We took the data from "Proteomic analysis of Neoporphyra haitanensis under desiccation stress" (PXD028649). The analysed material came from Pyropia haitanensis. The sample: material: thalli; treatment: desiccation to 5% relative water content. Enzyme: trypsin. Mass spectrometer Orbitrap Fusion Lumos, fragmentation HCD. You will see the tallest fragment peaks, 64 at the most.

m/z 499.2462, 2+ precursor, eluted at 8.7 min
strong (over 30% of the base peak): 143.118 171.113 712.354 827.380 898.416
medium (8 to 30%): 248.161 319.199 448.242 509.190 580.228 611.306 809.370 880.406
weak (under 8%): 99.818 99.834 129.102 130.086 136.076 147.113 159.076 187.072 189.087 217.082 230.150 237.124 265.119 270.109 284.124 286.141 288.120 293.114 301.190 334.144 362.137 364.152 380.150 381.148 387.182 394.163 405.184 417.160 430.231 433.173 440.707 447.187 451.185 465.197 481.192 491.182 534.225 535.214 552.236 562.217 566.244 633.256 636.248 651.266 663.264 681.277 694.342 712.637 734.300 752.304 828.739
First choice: VADTYEATK [near certain, 99%]
Matched intensity: 88%
Bond coverage: 8 of 8
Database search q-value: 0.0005
Protein: Uncharacterized protein (I4F81_001501, A0ACC3BLW1)
Location: 83-91
Measured neutral mass: 996.478 Da
Order not shown by the fragments: none
Fragment ions: 827.380: y7 | 898.416: y8 | 143.118: a2 | 171.113: b2 | 712.354: y6 | 319.199: y3 | 611.306: y5 | 448.242: y4 | 248.161: y2 | 809.370: y7-H2O | 880.406: y8-H2O | 509.190: DTYE internal | 286.141: b3 | 136.076: imm. Y | 293.114: YE internal | 430.231: y4-H2O | 364.152: YEA internal | 147.113: y1 | 265.119: TY internal | 288.120: ADT internal | 394.163: TYE internal | 217.082: DT internal | 694.342: y6-H2O | 465.197: TYEA internal | 405.184: y7-H2O 2+ | 230.150: y2-H2O | 129.102: y1-H2O | 237.124: TY-CO internal | 301.190: y3-H2O | 270.109: ADT-H2O internal | 189.087: DT-CO internal | 187.072: AD internal | 451.185: ADTY internal | 440.707: y8-H2O 2+ | 130.086: y1-NH3 | 159.076: AD-CO internal